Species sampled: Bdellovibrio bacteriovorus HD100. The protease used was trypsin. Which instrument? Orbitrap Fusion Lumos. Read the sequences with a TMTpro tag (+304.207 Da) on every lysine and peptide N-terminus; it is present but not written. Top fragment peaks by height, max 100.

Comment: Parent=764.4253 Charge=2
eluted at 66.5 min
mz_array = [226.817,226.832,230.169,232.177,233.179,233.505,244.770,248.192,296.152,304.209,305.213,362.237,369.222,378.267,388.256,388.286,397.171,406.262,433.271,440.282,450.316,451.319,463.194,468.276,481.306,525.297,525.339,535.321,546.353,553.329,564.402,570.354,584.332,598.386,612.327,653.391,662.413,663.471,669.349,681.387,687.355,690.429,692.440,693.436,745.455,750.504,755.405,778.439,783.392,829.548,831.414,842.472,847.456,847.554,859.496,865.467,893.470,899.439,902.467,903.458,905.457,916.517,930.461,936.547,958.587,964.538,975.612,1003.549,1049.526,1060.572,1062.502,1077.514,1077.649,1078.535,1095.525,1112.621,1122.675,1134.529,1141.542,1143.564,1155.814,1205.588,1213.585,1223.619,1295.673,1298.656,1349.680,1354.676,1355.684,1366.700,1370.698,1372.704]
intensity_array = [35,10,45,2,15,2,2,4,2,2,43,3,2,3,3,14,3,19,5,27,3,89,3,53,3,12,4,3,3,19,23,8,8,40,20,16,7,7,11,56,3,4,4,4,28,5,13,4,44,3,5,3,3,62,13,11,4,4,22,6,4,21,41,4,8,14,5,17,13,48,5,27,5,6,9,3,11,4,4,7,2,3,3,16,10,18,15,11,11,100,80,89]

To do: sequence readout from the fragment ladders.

A neutral mass of 1526.836 Da follows from the precursor at m/z 764.4253 with charge 2+.

y series, read from the C-terminus, starting from water plus a proton (19.018):
y1 451.319: +432.301 = K(+304.21)
y2 598.386: +147.067 = F
y3 745.455: +147.069 = F
y4 859.496: +114.041 = N
y5 916.517: +57.021 = G
y6 1003.549: +87.032 = S
y7 1060.572: +57.023 = G
Whole peptide (MH+) minus the last y ion: 467.27 = Y with the terminal +304.21

Stepping through the b ions from the N-terminus, beginning from a proton (1.007):
b1 468.276: +467.269 = Y with the terminal +304.21
b2 525.297: +57.021 = G
b3 612.327: +87.030 = S
b4 669.349: +57.022 = G
b5 783.392: +114.043 = N
b6 930.461: +147.069 = F
From: last b ion; to: whole peptide (MH+ - H2O); difference: 579.37 = tentatively F + K(+304.21), order unknown

The peptide comes out as YGSGNFFK, calculated mass 1526.838 Da.

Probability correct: 0.99
Fragment annotation: 305.213 = whole tag | 440.282 = a1 | 451.319 = y1 | 468.276 = b1 | 525.297 = b2 | 584.332 = a3 | 598.386 = y2 | 612.327 = b3 | 669.349 = b4 | 745.455 = y3 | 783.392 = b5 | 842.472 = y4-17 | 859.496 = y4 | 902.467 = a6 | 916.517 = y5 | 930.461 = b6 | 1003.549 = y6 | 1060.572 = y7
Looks chimeric with: TFQPSVLK, 2+, precursor 764.47. Ions: 553.329 = b2 | 564.402 = y2 | 663.471 = y3 | 681.387 = b3 | 750.504 = y4 | 778.439 = b4 | 847.554 = y5 | 865.467 = b5 | 964.538 = b6 | 975.612 = y6 | 1122.675 = y7